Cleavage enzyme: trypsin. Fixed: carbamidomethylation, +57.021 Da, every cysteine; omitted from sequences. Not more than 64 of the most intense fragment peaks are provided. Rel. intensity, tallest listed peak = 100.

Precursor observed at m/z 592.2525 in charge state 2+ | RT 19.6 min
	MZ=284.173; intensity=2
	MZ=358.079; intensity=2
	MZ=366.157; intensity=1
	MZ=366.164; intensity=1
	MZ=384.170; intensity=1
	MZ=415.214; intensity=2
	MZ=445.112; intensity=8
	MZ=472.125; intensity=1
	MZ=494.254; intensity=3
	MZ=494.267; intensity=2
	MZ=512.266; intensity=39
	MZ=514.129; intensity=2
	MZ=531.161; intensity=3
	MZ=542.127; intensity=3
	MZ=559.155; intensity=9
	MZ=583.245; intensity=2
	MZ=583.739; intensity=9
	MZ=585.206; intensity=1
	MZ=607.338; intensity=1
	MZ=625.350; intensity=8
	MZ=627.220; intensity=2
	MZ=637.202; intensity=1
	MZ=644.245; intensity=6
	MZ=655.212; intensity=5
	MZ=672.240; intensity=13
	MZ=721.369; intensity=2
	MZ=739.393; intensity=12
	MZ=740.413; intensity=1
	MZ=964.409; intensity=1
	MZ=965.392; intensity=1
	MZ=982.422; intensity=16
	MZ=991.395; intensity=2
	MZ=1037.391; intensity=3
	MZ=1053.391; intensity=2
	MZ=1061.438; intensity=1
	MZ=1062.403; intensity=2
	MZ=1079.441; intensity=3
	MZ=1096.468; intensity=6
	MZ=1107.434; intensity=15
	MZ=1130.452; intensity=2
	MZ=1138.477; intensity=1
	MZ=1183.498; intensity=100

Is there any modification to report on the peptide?
Modified: yes (phosphorylation on Y3).

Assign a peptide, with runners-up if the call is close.
SNY(ph)NLPMHK (prob. 99%)

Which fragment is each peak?
284.173 = y2; 358.079 = int. NY(ph); 366.157 = int. PMH; 415.214 = y3; 445.112 = b3; 472.125 = int. NY(ph)N; 494.254 = y4-H2O; 512.266 = y4; 531.161 = a4; 542.127 = b4-NH3; 559.155 = b4; 583.245 = p-H2O^2; 583.739 = p-NH3^2; 585.206 = int. NY(ph)NL; 625.350 = y5; 644.245 = a5; 655.212 = b5-NH3; 672.240 = b5; 739.393 = y6; 965.392 = y7-NH3; 982.422 = y7; 1037.391 = b8; 1079.441 = y8-NH3; 1096.468 = y8; 1183.498 = p

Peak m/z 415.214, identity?
You are looking at y3 at m/z 415.214, which corresponds to the last 3 residues (MHK), charge 1+.

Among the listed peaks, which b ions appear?
b3, b4, b5 and b8.

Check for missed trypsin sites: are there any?
No.